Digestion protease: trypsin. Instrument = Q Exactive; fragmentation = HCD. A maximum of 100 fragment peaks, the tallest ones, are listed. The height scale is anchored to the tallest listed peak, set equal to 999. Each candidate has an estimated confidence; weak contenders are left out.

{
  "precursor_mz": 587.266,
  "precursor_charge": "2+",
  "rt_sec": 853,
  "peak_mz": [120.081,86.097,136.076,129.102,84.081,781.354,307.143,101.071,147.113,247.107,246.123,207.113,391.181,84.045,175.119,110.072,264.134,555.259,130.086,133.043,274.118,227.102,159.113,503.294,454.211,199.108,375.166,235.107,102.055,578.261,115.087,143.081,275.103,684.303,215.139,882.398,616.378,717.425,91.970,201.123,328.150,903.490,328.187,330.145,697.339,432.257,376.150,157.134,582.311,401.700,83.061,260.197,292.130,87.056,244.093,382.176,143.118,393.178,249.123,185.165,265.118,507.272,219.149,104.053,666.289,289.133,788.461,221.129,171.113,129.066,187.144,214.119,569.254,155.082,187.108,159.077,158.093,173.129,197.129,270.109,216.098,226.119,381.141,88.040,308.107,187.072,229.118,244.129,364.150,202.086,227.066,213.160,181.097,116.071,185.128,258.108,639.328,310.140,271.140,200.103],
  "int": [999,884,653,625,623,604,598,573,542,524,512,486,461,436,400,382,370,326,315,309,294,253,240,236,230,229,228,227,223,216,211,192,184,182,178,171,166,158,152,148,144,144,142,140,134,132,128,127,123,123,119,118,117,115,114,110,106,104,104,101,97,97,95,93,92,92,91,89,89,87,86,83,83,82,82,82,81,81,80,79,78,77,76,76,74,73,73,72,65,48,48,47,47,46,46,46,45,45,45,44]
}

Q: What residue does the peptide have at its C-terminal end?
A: Lysine, written K.

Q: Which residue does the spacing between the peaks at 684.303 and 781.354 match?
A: Taking the difference yields 97.051, in agreement with proline (P), residue mass 97.053.

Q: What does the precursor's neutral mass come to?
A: Take the m/z, subtract 1.00728, multiply what remains by 2, and you get 1172.517 Da.

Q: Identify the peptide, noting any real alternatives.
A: QYTPETFC[+57.0215]K
Estimated confidence: 0.99

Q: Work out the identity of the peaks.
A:
84.045 immonium E-H2O
84.081 immonium K-NH3
101.071 a1
102.055 immonium E
120.081 immonium F
129.102 y1-H2O
130.086 y1-NH3
133.043 immonium C(cam)
136.076 immonium Y
147.113 y1
264.134 a2
274.118 b2-H2O
275.103 b2-NH3
289.133 y2-H2O
292.130 b2
307.143 y2
310.140 internal TPE-H2O
328.150 internal TPE
375.166 b3-H2O
376.150 b3-NH3
382.176 y6-H2O²⁺
391.181 y6²⁺
393.178 b3
454.211 y3
555.259 y4
578.261 prec-H2O²⁺
666.289 y5-H2O
684.303 y5
781.354 y6
882.398 y7

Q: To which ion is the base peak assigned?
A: The signal at m/z 120.081 is annotated immonium F: the immonium ion of phenylalanine.

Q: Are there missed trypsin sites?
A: No.

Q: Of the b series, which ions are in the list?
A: b2 and b3.